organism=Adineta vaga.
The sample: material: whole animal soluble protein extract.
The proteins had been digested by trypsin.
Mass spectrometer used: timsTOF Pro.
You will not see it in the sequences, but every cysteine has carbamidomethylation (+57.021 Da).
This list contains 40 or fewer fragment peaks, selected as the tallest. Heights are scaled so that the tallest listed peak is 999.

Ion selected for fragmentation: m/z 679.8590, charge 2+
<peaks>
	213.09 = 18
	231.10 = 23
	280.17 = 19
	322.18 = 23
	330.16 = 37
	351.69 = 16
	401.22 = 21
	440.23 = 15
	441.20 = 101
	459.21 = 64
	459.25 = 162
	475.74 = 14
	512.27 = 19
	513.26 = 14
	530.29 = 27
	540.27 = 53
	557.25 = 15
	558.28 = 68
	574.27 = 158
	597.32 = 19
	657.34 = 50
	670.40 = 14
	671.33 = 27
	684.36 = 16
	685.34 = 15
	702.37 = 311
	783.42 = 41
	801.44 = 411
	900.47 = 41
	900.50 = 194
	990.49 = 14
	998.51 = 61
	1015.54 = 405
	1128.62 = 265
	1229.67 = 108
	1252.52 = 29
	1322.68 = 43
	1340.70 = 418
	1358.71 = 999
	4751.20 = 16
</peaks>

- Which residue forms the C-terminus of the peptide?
  Arginine, i.e. R.

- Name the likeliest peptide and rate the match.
  ETIDVVKDHFR (0.99)

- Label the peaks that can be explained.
  1358.71 → precursor
801.44 → y(6)
1015.54 → y(8)
702.37 → y(5)
1128.62 → y(9)
900.50 → y(7)
459.25 → y(3)
574.27 → y(4)
1229.67 → y(10)
441.20 → b(4)-H2O
558.28 → b(5)
459.21 → b(4)
998.51 → y(8)-NH3
540.27 → b(5)-H2O
657.34 → b(6)
783.42 → y(6)-H2O
900.47 → b(8)
330.16 → TID internal
530.29 → a(5)
671.33 → precursor-NH3^2+
322.18 → y(2)
231.10 → b(2)
401.22 → y(6)^2+
213.09 → b(2)-H2O
684.36 → y(5)-H2O
351.69 → y(5)^2+
557.25 → y(4)-NH3
685.34 → y(5)-NH3

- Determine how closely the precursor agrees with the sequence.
  We calculate m/z 679.8568, so the error is +3.3 ppm.

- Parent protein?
  Eukaryotic translation initiation factor 5B (XAT740_LOCUS28897, A0A815DV22, Adineta ricciae), residues 1074 to 1084 (shared; other genes: 1).

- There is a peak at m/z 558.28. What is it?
  m/z 558.28 is b(5): the first 5 residues (ETIDV), charge 1+.